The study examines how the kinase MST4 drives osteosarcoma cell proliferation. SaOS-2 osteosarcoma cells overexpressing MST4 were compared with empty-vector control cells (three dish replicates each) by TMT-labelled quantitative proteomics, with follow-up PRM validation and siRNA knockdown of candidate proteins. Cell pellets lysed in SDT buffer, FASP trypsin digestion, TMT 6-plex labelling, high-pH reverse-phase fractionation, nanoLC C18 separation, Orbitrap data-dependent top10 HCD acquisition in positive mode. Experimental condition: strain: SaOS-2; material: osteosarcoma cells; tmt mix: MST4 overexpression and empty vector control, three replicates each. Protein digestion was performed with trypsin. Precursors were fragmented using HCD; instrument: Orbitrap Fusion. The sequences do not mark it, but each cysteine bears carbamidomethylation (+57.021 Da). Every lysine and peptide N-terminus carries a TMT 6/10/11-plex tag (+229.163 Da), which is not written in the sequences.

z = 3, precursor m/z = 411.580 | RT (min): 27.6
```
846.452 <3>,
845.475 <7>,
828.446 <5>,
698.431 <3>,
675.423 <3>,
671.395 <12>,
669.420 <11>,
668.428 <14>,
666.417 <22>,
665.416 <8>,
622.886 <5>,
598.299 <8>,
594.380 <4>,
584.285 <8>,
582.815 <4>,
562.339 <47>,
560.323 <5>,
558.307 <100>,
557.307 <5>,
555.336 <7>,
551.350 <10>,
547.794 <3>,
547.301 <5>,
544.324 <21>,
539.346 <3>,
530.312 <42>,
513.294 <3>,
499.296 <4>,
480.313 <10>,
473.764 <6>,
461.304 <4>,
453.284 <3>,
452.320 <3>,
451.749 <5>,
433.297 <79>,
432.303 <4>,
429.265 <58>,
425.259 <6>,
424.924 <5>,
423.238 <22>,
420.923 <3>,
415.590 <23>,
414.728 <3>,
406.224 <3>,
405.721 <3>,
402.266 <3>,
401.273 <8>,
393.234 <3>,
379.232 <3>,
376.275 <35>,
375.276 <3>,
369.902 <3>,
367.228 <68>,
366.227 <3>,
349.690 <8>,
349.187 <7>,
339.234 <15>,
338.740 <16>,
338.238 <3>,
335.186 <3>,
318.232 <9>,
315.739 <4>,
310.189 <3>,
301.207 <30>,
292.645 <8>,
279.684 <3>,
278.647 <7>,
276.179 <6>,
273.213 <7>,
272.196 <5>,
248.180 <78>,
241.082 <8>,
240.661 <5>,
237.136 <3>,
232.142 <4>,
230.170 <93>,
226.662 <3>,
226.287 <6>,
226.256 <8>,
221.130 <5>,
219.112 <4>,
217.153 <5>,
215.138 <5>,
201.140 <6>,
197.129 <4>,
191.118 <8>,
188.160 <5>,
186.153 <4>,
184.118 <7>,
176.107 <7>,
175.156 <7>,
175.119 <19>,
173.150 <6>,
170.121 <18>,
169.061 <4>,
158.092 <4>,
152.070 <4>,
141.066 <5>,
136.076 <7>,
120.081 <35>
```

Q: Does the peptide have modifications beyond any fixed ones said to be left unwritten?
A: No.

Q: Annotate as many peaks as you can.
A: {"217.153": "y2(2+)", "230.170": "whole tag", "273.213": "a1", "301.207": "b1", "376.275": "y1", "401.273": "a2", "429.265": "b2", "433.297": "y2", "530.312": "a3", "544.324": "y3-18", "558.307": "b3", "562.339": "y3", "671.395": "b4", "675.423": "y4"}

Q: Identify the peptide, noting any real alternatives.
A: AQELEGK (98%)

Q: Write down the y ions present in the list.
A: y1, y2, y3 and y4.

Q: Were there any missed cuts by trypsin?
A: No.

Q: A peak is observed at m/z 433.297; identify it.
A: The annotation at m/z 433.297 is y2, which stands for the last 2 residues (GK), charge 1+.